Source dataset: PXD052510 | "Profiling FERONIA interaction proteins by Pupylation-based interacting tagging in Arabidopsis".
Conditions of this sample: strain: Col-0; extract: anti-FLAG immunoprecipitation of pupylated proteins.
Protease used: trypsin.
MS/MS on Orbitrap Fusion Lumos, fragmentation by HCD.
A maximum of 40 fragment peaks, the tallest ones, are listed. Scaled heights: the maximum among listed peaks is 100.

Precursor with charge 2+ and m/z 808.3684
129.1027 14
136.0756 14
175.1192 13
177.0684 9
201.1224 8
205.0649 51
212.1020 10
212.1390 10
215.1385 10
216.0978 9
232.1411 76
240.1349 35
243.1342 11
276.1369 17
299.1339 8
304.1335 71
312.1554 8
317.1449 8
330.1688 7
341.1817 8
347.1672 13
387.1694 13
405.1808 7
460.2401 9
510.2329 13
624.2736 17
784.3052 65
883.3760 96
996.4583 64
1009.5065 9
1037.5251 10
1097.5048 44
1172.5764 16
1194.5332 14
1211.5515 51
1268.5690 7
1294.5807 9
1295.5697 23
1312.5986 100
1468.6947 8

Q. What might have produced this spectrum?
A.
  M[Oxidation]GVTNTIVC[Carbamidomethyl]NYDGR (high)

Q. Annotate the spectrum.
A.
- Y immonium, 136.0756
- y1, 175.1192
- a2, 177.0684
- internal VT, 201.1224
- b2, 205.0649
- internal TI, 215.1385
- internal TN, 216.0978
- y2, 232.1411
- b3-CH4SO, 240.1349
- a3, 276.1369
- internal TNT-H2O, 299.1339
- b3, 304.1335
- internal TNT, 317.1449
- b4-CH4SO, 341.1817
- y3, 347.1672
- b4-H2O, 387.1694
- b4, 405.1808
- y4, 510.2329
- y5, 624.2736
- y6, 784.3052
- y7, 883.3760
- y8, 996.4583
- y9, 1097.5048
- y10-NH3, 1194.5332
- y10, 1211.5515
- y11-H2O, 1294.5807
- y11-NH3, 1295.5697
- y11, 1312.5986
- y13, 1468.6947

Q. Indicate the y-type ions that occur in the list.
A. y1, y2, y3, y4, y5, y6, y7, y8, y9, y10, y11 and y13.